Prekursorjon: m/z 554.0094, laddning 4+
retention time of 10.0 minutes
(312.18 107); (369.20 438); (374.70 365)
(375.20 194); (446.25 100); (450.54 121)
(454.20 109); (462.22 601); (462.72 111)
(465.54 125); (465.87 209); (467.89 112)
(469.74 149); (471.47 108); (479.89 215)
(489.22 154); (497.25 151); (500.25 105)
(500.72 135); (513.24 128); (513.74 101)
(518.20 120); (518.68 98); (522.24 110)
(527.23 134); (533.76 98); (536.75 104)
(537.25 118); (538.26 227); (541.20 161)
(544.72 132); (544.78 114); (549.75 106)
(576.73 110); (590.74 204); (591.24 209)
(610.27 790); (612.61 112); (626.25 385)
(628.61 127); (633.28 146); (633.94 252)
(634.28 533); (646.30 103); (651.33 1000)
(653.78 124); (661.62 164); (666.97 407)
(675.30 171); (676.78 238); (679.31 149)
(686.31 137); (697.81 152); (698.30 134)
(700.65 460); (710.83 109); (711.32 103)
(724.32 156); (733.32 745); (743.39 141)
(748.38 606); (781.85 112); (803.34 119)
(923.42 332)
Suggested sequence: not identified

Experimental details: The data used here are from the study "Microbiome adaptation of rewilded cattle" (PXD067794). The sample under study is from Bos taurus. Experimental condition: material: feces; setting: rewilded free-ranging herd, forest and coastal foraging; extract: microbial cell protein, in-gel tryptic digest. The peptides result from digestion with trypsin. MS/MS acquired on timsTOF Pro.